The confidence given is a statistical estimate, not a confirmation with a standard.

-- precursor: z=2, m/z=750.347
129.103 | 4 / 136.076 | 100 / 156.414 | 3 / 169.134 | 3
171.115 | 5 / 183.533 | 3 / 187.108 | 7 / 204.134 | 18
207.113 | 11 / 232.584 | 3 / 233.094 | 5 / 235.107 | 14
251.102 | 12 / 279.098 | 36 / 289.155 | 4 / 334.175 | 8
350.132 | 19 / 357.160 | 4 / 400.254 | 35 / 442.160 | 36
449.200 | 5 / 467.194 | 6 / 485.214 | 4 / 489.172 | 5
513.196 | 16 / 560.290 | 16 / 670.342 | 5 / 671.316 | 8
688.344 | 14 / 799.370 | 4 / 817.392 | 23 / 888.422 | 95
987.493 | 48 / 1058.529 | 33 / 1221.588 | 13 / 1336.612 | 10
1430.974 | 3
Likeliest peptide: none found
Precursor neutral mass: 1498.679 Da

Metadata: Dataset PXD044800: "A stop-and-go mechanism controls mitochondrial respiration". Source species: Saccharomyces cerevisiae. Protein digestion was performed with trypsin. Measurements were performed with Orbitrap Exploris 480 as the instrument.